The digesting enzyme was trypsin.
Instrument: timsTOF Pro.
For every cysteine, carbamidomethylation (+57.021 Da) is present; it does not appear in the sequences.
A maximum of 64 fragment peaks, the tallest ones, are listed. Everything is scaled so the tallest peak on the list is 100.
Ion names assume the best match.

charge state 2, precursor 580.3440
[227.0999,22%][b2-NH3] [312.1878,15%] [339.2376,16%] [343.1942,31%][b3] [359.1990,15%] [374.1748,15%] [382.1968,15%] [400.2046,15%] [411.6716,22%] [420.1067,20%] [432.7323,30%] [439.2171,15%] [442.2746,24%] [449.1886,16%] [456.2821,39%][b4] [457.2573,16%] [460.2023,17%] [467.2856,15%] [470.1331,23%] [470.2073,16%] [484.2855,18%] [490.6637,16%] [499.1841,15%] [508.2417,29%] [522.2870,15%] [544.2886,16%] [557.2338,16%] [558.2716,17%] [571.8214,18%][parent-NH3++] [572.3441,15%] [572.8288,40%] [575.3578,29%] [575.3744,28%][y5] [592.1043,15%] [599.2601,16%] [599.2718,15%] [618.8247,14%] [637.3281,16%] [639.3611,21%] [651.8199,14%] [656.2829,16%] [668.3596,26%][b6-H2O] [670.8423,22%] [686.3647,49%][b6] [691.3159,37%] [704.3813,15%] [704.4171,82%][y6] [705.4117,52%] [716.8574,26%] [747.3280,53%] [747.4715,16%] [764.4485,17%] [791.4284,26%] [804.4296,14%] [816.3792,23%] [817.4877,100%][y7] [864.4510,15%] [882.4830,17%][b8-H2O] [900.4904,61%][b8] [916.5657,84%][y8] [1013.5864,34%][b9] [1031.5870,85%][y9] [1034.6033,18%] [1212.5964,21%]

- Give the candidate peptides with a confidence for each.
  KDVLETLTIK
How sure: 0.99